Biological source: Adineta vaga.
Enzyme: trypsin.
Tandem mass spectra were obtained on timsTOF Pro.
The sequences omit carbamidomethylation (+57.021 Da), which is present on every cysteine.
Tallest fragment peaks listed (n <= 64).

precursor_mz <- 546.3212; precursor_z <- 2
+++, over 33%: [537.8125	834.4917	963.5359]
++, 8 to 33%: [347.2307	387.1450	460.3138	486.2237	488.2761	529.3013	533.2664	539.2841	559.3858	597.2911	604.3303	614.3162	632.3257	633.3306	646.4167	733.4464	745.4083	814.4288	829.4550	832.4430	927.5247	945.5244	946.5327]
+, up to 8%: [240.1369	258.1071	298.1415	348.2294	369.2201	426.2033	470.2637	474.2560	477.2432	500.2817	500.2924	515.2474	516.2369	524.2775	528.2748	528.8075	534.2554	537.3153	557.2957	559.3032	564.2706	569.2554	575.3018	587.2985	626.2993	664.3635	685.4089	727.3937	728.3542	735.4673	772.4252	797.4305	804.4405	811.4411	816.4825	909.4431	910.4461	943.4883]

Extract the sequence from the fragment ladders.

With a charge of 2+, the precursor at m/z 546.3212 amounts to 1090.628 Da as a neutral molecule.

y ions in order from the C-terminus, measured from water plus a proton (19.018):
y? 347.2307: +328.2129 = a gap, not read here
y? 460.3138: +113.0831 = L/I
y? 559.3858: +99.0720 = V
y? 646.4167: +87.0309 = S
y? 733.4464: +87.0297 = S
y? 834.4917: +101.0453 = T
y? 963.5359: +129.0442 = E
Beyond the last y ion, up to the whole peptide (MH+): 128.10 = K

For the b series, read from the N-terminus and start from a proton (1.007):
b? 533.2664: +532.2591 = a gap, not read here
b? 632.3257: +99.0593 = V
b? 745.4083: +113.0826 = L/I
b? 832.4430: +87.0347 = S
b? 945.5244: +113.0814 = L/I
Delta mass, final b ion to full peptide (MH+ minus water): 128.10 = K

With a calculated mass of 1090.623 Da, KETSSVLSIK is the matched peptide. The steps do not tell L from I, so the letters chosen there are not shown by the ladders.

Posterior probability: 99%
Peak annotations: y8 at 834.4917; y9 at 963.5359; precursor-NH3++ at 537.8125; b8-H2O at 814.4288; b8 at 832.4430; y7 at 733.4464; y3 at 347.2307; y4 at 460.3138; b6 at 632.3257; y6 at 646.4167; b7 at 745.4083; b9 M+1 at 946.5327; b9 at 945.5244; y5 at 559.3858; b9-H2O at 927.5247; a6 at 604.3303; b6-H2O at 614.3162; b5 at 533.2664; y8-H2O at 816.4825; b7-H2O at 727.3937; b5-H2O at 515.2474; b2-H2O at 240.1369; b5-NH3 at 516.2369; precursor-H2O++ at 537.3153